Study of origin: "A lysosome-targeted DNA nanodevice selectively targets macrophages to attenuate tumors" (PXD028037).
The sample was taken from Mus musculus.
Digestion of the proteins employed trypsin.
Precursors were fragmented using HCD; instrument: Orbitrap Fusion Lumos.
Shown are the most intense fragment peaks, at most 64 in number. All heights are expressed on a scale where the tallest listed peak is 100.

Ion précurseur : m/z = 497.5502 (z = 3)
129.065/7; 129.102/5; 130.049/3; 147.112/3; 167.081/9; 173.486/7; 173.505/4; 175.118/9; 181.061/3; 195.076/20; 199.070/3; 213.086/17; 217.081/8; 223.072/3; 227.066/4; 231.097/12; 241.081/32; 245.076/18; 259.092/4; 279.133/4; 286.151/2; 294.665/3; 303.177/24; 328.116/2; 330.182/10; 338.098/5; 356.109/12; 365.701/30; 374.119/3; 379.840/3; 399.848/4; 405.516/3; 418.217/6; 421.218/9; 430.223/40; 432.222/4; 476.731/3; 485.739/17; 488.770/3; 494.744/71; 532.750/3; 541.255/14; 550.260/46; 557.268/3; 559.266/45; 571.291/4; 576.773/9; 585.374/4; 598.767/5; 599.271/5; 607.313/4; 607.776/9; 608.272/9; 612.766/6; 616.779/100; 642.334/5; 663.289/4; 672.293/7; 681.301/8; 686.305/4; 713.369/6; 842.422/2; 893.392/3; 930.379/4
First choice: EEDEEEAAREQR, secure
Modified residues: none | Precursor error: +0.5 ppm | Share of listed intensity explained: 75% | Bond coverage: 11 of 11 | Source protein: Lymphocyte-specific protein 1 (Lsp1, P19973) | Residues: 30-41 | Protein's organism: Mus musculus
What each peak is: 175.118 y1+ | 303.177 y2+ | 432.222 y3+ | 294.665 y4++ | 330.182 y5++ | 365.701 y6++ | 430.223 y7++ | 494.744 y8++ | 559.266 y9++ | 616.779 y10++ | 681.301 y11++ | 259.092 b2+ | 374.119 b3+ | 286.151 y2-NH3+ | 571.291 y4-NH3+ | 642.334 y5-NH3+ | 713.369 y6-NH3+ | 421.218 y7-H2O++ | 485.739 y8-H2O++ | 550.260 y9-H2O++ | 607.776 y10-H2O++ | 672.293 y11-H2O++ | 241.081 b2-H2O+ | 356.109 b3-H2O+ | 231.097 a2+ | 217.081 int ED-CO | 227.066 int ED-H2O | 245.076 int ED | 608.272 y10-H2O++ M+1